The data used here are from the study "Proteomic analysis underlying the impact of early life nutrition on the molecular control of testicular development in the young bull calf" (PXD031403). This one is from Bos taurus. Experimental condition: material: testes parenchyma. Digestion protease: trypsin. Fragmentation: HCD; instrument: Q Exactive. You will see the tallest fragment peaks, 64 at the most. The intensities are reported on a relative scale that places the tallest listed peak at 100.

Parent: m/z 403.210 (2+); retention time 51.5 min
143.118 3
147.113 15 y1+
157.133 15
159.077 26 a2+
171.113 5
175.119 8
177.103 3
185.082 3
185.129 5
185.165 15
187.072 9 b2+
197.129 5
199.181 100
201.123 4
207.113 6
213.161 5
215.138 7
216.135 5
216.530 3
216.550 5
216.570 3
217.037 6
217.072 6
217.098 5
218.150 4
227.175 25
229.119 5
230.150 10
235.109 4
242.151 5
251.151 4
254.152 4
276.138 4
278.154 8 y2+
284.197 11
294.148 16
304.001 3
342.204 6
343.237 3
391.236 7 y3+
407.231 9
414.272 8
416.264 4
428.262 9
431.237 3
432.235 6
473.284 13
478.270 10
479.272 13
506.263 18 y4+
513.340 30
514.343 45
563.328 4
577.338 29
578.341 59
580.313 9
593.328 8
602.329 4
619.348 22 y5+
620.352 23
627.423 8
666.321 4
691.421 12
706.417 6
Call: DAIDLMK, 90%
Mods: none | Molecular formula: C34H60N8O12S | Calculated mass: 804.4051 Da | From protein: Biphenyl hydrolase like (BPHL, F1MFG7) | Precursor neutral mass: 804.405 Da | Order taken from the database: D1-A2